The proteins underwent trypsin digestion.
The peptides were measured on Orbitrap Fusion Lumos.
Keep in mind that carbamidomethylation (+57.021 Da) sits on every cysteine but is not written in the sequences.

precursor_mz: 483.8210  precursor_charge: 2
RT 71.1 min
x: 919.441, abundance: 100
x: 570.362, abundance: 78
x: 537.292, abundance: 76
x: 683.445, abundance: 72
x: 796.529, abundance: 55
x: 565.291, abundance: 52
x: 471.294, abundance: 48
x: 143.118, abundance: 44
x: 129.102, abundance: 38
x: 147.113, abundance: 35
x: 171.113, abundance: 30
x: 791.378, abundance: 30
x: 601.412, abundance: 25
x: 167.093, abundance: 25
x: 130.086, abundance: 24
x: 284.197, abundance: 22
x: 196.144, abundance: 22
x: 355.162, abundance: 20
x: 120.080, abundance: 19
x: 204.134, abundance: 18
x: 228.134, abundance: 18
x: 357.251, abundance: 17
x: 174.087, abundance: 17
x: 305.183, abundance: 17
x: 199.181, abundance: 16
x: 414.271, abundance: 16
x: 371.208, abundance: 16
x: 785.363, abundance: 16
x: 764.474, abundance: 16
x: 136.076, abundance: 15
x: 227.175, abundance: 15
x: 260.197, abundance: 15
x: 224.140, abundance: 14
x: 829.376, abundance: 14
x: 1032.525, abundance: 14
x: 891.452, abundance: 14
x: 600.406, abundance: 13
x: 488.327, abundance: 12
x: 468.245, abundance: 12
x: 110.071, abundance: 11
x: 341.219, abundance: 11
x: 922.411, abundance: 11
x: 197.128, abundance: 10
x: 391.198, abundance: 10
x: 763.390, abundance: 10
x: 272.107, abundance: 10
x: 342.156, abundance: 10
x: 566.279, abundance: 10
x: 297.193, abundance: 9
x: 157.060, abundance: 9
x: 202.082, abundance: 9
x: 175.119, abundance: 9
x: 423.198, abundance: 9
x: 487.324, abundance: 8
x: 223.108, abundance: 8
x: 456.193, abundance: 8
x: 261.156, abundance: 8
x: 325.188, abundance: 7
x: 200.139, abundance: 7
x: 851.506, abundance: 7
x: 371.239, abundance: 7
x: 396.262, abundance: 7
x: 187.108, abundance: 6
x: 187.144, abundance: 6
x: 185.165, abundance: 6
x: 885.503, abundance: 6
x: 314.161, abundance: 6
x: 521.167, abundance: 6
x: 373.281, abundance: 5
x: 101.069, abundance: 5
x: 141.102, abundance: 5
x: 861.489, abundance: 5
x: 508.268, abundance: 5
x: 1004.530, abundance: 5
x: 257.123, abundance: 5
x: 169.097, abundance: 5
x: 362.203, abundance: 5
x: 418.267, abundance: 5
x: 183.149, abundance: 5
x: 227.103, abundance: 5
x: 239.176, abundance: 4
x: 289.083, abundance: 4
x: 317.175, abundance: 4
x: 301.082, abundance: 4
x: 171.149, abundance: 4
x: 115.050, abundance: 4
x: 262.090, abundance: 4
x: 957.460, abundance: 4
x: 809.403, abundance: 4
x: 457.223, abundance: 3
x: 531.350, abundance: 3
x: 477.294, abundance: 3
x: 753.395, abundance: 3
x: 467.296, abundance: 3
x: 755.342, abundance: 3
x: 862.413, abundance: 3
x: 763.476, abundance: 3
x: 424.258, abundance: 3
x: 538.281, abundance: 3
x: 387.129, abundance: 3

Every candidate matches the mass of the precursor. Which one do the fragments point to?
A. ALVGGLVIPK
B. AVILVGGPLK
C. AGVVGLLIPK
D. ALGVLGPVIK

AVILVGGPLK, candidate B. Matched b and y ions per candidate: 5 for A, 10 for B, 3 for C and 3 for D.

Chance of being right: 0.99
Ion assignments: 147.113 = y1 | 260.197 = y2 | 357.251 = y3 | 414.271 = y4 | 471.294 = y5 | 570.362 = y6 | 683.445 = y7 | 796.529 = y8 | 171.113 = b2 | 284.197 = b3 | 129.102 = y1-H2O | 130.086 = y1-NH3 | 396.262 = y4-H2O | 143.118 = a2 | 325.188 = int GGPL